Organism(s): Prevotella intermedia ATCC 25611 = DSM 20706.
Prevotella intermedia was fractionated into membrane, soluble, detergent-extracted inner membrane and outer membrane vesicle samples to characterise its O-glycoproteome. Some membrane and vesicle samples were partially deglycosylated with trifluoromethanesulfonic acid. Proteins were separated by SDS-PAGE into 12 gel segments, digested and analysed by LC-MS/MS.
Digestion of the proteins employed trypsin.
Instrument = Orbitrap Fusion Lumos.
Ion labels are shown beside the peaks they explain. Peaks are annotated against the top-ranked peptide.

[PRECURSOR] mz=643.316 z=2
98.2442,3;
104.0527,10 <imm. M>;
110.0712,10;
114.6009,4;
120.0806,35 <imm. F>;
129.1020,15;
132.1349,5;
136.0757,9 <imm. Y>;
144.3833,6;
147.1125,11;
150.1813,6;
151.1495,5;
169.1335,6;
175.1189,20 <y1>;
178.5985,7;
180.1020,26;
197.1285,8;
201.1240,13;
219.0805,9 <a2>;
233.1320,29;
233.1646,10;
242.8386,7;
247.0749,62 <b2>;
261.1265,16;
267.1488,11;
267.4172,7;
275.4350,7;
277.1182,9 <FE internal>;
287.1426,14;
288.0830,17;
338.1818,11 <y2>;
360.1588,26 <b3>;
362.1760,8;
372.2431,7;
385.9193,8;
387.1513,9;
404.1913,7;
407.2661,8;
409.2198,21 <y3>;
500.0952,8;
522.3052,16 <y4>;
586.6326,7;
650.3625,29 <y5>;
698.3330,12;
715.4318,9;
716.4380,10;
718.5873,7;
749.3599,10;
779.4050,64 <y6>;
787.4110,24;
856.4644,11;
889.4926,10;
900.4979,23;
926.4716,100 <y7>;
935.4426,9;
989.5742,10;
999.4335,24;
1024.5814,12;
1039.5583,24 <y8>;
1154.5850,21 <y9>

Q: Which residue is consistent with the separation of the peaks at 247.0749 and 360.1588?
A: A difference of 113.0839 is observed; it matches leucine or isoleucine (L/I), residue mass 113.0841.

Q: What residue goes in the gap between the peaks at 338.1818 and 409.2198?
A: Gap of 71.0380 observed, consistent with residue mass 71.0371 for alanine (A).

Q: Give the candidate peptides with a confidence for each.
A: MDIFEQIAYR - firm, 99%

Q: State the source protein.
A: Uncharacterized protein (CTI18_12820, A0A2G8I8C7), residues 1 to 10.

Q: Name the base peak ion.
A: The ion y7 accounts for m/z 926.4716: the last 7 residues (FEQIAYR), charge 1+.

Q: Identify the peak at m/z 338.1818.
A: That's y2 at m/z 338.1818, in other words the last 2 residues (YR), charge 1+.

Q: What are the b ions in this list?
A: b2 and b3.